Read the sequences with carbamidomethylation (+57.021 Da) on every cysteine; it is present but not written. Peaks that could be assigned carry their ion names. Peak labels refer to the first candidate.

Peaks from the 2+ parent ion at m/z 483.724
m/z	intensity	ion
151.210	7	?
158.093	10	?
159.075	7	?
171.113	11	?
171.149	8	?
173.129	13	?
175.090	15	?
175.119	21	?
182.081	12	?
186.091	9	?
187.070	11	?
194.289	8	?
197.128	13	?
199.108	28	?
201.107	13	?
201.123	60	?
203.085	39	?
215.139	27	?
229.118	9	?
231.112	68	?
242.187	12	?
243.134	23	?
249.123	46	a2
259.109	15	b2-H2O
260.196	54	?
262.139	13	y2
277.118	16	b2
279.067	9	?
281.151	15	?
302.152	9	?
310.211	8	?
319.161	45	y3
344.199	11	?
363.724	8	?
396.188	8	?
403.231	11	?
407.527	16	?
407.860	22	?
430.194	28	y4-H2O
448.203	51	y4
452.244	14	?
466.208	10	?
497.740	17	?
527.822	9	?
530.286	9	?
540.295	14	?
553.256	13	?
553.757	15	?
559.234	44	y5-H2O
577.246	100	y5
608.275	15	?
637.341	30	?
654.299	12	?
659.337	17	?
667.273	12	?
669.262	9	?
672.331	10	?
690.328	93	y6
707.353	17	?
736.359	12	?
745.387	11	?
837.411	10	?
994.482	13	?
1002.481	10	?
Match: EFLEEGDK, probability 99%
Mods: none
Theoretical neutral mass: 965.4342 Da
Matched intensity: 34%
Protein: Translation initiation factor IF-3 (infC, O67653)
Precursor neutral mass: 965.433 Da
Residues the ladder does not order: E1-F2, D7-K8

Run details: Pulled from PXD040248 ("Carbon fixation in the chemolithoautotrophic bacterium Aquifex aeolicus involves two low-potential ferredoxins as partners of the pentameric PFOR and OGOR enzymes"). Taxonomy: Aquifex aeolicus. The sample: strain: VF5; material: cells; medium: SME mineral medium with thiosulfate under H2/CO2; time: late exponential phase; extract: total protein extract (5% SDS), S-Trap digestion. enzyme=trypsin. Peptides were fragmented with HCD and the spectra were recorded on Q Exactive.